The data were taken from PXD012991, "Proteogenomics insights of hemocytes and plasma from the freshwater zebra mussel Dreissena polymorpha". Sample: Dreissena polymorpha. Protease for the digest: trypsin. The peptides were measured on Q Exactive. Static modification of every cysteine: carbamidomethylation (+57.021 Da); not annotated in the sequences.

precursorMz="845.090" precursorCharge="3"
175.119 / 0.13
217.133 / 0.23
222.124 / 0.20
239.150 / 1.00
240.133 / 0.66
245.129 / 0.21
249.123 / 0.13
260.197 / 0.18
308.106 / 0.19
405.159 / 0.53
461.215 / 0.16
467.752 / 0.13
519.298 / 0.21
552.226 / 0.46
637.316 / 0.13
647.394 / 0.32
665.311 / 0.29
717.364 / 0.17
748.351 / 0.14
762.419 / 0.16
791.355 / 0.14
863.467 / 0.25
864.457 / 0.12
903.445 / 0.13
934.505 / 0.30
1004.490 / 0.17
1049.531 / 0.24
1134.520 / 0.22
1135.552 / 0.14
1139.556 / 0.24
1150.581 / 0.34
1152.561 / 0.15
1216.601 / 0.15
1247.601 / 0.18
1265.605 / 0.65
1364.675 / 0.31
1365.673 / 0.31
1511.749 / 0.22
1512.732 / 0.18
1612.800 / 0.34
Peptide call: QKPFCFITFVDTDATDKCVLK
Probability: 99%
Alternative assignments: n/a
Mods: only the fixed ones | Elemental formula: C114H177N27O34S2 | Share of listed intensity explained: 78% | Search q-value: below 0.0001 | Source protein: RRM domain-containing protein (DPMN_153994, A0A9D4J5B4) | Position in protein: 146-166 | Protein's organism: Dreissena polymorpha | Observed mass: 2532.248 Da | Stretches of unproven order: Q1-I7, C18-V19, L20-K21
Annotated peaks: {"217.13": "internal-PF-CO", "239.15": "b2-H2O", "240.13": "b2-NH3", "245.13": "internal-PF", "249.12": "internal-TF", "260.20": "y2", "308.11": "internal-FC", "405.16": "internal-PFC", "467.75": "y8++", "519.30": "y4", "552.23": "internal-PFCF", "647.39": "y5", "665.31": "internal-PFCFI", "762.42": "y6", "791.36": "b6-NH3", "863.47": "y7", "934.51": "y8", "1049.53": "y9", "1150.58": "y10", "1152.56": "b9-NH3", "1247.60": "y11-H2O", "1265.61": "y11", "1364.68": "y12", "1365.67": "b11-H2O", "1511.75": "y13", "1612.80": "y14"}